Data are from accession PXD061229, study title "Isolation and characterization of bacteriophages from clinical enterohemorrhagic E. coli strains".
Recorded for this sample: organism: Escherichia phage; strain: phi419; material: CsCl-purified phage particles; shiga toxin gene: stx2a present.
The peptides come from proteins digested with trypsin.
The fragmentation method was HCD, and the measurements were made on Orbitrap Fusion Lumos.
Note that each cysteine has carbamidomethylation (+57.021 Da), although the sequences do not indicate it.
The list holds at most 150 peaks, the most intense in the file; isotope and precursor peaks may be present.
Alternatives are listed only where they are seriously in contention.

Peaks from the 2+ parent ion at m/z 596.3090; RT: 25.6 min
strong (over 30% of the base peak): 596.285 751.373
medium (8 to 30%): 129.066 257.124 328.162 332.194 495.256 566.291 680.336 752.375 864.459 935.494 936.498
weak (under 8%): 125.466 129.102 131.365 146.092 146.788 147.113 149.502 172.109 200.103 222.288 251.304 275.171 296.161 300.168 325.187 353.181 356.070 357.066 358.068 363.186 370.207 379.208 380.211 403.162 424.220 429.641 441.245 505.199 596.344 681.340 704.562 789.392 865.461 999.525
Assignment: GAQALANAYGQK
Posterior probability: 99%
Monoisotopic mass: 1190.6044 Da | Cleavages seen: 10 of 11 | Order not shown by the fragments: G1-A2
Fragment ions: 147.113 [y1]; 275.171 [y2]; 332.194 [y3]; 495.256 [y4]; 566.291 [y5]; 680.336 [y6]; 751.373 [y7]; 864.459 [y8]; 935.494 [y9]; 129.066 [b2]; 257.124 [b3]; 328.162 [b4]; 441.245 [b5]; 129.102 [y1-18]; 424.220 [b5-17]; 300.168 [a4]; 172.109 [int AQ-28]; 200.103 [int AQ]; 370.207 [int ALAN]; 681.340 [y6 isotope]; 752.375 [y7 isotope]; 865.461 [y8 isotope]; 936.498 [y9 isotope]